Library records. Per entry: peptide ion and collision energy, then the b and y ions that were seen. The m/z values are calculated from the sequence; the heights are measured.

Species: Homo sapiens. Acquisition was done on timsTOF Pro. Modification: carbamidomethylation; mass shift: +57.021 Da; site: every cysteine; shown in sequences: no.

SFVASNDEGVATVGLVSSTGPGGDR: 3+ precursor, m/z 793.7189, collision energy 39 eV
1. 334.176=75% = b3
2. 404.189=10% = y4
3. 501.242=25% = y5
4. 523.267=23% = y11++
5. 558.263=27% = y6
6. 606.288=30% = b6
7. 659.311=44% = y7
8. 687.355=14% = y15++
9. 746.343=40% = y8
10. 833.375=100% = y9
11. 850.358=21% = b8
12. 907.379=29% = b9
13. 932.443=45% = y10
14. 1006.448=23% = b10
15. 1045.527=36% = y11
16. 1077.485=12% = b11
17. 1102.549=20% = y12
18. 1178.532=29% = b12
19. 1201.617=20% = y13
20. 1334.622=27% = b14
21. 1373.702=41% = y15
22. 1447.706=38% = b15

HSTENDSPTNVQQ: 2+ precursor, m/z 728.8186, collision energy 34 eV
1. 275.135=71% = y2
2. 455.188=95% = b4
3. 488.246=95% = y4
4. 569.231=76% = b5
5. 684.258=67% = b6
6. 686.347=31% = y6
7. 771.290=82% = b7
8. 773.379=100% = y7
9. 868.343=76% = b8
10. 969.391=17% = b9
11. 1083.434=53% = b10
12. 1182.502=44% = b11
13. 1310.561=76% = b12

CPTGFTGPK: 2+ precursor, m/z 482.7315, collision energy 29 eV
1. 301.187=100% = y3
2. 402.235=94% = y4
3. 549.303=92% = y5
4. 563.228=45% = b5
5. 606.325=59% = y6
6. 707.372=56% = y7
7. 721.297=71% = b7
8. 804.425=71% = y8

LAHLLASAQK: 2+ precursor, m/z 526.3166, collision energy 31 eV
1. 275.171=24% = y2
2. 322.187=31% = b3
3. 346.208=14% = y3
4. 433.241=25% = y4
5. 435.271=35% = b4
6. 504.278=37% = y5
7. 548.355=27% = b5
8. 617.362=8% = y6
9. 619.393=33% = b6
10. 706.425=19% = b7
11. 730.446=100% = y7
12. 777.462=22% = b8
13. 867.505=20% = y8
14. 938.542=17% = y9

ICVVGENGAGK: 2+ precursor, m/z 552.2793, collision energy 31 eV
1. 632.300=89% = y7
2. 731.368=31% = y8
3. 829.387=74% = b8
4. 830.437=100% = y9
5. 990.467=72% = y10